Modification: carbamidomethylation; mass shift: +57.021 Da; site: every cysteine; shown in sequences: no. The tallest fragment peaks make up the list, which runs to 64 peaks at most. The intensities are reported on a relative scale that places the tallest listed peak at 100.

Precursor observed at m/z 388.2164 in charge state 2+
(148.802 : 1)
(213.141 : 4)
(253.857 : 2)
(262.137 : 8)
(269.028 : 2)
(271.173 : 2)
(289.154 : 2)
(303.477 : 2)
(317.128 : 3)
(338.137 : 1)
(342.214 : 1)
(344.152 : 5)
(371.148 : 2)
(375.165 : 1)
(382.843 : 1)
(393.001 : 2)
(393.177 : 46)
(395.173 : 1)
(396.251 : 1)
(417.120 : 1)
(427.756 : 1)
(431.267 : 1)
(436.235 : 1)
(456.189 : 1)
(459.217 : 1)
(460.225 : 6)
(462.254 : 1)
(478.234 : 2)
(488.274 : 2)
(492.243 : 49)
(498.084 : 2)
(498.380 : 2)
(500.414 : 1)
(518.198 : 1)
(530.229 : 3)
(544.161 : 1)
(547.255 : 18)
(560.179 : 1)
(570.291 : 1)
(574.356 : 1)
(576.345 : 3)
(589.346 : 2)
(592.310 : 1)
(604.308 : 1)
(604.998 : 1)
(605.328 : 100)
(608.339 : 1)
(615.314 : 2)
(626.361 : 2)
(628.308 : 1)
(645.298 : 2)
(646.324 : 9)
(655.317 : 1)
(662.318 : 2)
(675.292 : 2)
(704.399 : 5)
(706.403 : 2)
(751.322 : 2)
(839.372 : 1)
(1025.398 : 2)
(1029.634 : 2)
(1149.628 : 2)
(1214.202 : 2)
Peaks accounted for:
- 262.14: y2 +DK
- 393.18: y3 +M
- 492.24: y4 +V
- 605.33: y5 +I
- 704.40: y6 +V
- 375.17: y3-H2O
Suggested sequence: AVIVMDK, probability 0.99
Modifications: none
Molecular formula: C34H62N8O10S
Calculated monoisotopic mass: 774.4310 Da
Precursor mass error: -16.4 ppm
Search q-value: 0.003
Protein's organism: Periconia digitata
Cleavage: one end was not made by the enzyme
Order taken from the database: D6-K7

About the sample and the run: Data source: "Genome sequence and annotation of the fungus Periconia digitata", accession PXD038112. Organism(s): Periconia digitata. Sample details: strain: Y3 (CNCM I-4278); material: mycelium. Cleaved with trypsin. Analysis was carried out on timsTOF Pro.